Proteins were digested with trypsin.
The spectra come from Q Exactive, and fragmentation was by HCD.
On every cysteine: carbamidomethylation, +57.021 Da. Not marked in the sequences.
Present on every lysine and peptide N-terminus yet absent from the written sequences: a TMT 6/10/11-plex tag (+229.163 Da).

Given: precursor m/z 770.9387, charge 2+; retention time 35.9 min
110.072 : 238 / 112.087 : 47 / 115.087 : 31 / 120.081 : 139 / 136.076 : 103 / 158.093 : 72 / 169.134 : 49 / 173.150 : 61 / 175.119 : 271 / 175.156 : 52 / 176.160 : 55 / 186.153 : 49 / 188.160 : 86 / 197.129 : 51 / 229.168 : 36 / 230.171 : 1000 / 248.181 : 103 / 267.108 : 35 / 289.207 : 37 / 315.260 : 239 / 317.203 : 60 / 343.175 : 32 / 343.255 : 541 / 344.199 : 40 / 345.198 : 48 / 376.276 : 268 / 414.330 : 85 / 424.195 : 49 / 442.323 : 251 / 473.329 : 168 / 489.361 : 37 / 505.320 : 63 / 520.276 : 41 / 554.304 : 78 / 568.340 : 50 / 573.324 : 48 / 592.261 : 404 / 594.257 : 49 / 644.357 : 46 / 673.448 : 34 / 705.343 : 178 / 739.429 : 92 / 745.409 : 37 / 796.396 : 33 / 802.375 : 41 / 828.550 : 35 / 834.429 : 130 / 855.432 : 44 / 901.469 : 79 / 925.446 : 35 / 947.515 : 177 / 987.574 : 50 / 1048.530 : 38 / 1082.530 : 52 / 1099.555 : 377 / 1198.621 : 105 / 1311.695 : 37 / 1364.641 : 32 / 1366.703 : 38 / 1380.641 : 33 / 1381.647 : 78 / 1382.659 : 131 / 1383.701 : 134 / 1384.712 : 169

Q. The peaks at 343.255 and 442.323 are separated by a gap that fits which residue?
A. Between the peaks lies a gap of 99.068, matching valine (V), for which the residue mass is 99.068.

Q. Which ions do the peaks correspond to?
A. 175.12 (y1+ +R), 554.30 (y4+ +LHE), 855.43 (y7+ +ATE), 1099.56 (y9+ +PF), 1198.62 (y10+ +V), 343.26 (b1+ +L), 442.32 (b2+ +V), 987.57 (b7+), 158.09 (y1-NH3+), 424.20 (y3-NH3+), 1082.53 (y9-NH3+), 315.26 (a1+), 414.33 (a2+), 344.20 (internal VPF), 110.07 (imm. H), 112.09 (imm. R-NH3), 120.08 (imm. F), 230.17 (whole tag)

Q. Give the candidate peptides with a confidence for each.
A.
  LVPFATELHER	0.99

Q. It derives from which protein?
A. Apolipoprotein A-IV (APOA4, P06727), residues 80 to 90.

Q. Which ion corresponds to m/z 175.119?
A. It is y1+ at m/z 175.119: the last residue (R), charge 1+.

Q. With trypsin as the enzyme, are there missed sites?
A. There are none.